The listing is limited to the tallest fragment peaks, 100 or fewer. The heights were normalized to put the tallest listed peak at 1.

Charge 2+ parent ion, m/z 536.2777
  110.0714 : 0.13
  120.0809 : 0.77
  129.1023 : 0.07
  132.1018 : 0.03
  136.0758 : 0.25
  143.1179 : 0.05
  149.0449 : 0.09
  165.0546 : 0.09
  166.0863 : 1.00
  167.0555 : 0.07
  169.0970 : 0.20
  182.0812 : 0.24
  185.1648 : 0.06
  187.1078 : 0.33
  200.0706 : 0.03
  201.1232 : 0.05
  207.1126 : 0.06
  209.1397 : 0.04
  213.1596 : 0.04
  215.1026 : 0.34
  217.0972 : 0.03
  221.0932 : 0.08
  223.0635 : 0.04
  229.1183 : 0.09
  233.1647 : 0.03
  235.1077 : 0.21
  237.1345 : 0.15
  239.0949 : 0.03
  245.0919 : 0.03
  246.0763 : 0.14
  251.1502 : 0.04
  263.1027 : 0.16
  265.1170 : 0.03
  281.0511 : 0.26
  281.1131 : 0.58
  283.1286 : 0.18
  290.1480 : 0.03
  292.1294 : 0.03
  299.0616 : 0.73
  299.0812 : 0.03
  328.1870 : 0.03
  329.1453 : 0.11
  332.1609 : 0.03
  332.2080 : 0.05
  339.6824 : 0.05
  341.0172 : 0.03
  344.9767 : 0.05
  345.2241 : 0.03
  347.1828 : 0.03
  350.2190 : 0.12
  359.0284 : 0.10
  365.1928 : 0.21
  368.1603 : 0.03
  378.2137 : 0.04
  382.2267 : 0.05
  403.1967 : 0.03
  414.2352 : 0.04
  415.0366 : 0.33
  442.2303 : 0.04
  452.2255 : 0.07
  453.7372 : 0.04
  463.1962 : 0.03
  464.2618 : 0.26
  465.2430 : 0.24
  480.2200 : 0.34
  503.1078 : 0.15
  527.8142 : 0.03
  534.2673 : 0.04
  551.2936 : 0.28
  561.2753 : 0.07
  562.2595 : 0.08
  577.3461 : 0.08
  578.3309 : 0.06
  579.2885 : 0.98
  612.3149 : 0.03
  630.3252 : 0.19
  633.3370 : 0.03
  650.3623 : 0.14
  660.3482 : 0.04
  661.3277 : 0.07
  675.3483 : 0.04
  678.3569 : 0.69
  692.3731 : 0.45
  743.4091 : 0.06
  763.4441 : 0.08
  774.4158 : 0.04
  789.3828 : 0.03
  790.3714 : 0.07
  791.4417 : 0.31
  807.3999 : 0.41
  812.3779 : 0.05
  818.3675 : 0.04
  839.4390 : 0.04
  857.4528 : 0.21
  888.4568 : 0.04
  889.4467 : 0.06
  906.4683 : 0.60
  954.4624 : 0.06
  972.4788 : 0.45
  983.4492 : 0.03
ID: VDNLHVLDF (near certain)
Mods: none
Monoisotopic mass: 1070.5397 Da
Precursor mass error: +1.1 ppm
Backbone bonds with an ion: 8 of 8
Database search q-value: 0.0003
Taxon: Homo sapiens
Assigned peaks:
110.0714 imm. H
120.0809 imm. F
166.0863 y1+
185.1648 internal-VL-CO
187.1078 a2+
201.1232 internal-LD-CO
209.1397 internal-HV-CO
213.1596 internal-VL
215.1026 b2+
229.1183 internal-LD
237.1345 internal-HV
251.1502 internal-LH
263.1027 y2-H2O+
281.1131 y2+
290.1480 b5++
328.1870 internal-VLD
329.1453 b3+
339.6824 b6++
350.2190 internal-LHV
365.1928 internal-NLH
414.2352 a4+
442.2303 b4+
453.7372 b8++
464.2618 internal-NLHV
465.2430 internal-HVLD
480.2200 internal-DNLH
551.2936 a5+
561.2753 b5-H2O+
562.2595 b5-NH3+
579.2885 b5+
612.3149 y5-H2O+
630.3252 y5+
650.3623 a6+
660.3482 b6-H2O+
661.3277 b6-NH3+
678.3569 b6+
743.4091 y6+
763.4441 a7+
774.4158 b7-NH3+
791.4417 b7+
839.4390 y7-H2O+
857.4528 y7+
888.4568 b8-H2O+
889.4467 b8-NH3+
906.4683 b8+
954.4624 y8-H2O+
972.4788 y8+

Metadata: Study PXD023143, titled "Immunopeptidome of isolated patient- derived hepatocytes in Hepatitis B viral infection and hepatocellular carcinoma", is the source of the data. Sample: Homo sapiens. The sample: extract: HLA-I bound peptides (immunoprecipitation). Peptides analyzed as is, no protease digest. Mass spectrometer: Orbitrap Fusion Lumos. Fragmentation method: HCD.